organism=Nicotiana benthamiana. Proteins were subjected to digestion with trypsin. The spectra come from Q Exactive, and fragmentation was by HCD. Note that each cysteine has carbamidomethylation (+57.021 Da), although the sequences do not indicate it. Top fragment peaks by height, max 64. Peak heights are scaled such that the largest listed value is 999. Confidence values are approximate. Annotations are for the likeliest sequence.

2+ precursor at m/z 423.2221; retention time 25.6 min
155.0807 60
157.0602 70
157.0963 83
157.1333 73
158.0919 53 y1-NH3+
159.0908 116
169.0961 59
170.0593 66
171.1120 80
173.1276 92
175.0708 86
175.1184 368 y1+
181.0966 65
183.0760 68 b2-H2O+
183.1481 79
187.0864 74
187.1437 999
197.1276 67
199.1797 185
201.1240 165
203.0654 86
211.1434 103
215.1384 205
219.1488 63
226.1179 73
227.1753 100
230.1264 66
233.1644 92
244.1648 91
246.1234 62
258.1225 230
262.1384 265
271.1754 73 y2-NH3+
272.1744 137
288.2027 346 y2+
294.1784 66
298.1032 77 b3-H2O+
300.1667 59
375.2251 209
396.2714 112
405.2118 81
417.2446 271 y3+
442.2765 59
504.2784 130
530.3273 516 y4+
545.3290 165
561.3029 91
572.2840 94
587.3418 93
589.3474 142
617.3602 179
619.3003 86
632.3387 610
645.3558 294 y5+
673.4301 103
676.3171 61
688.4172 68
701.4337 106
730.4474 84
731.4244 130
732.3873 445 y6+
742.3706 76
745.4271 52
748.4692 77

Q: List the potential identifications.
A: (ac)-ASDLEIR (99%)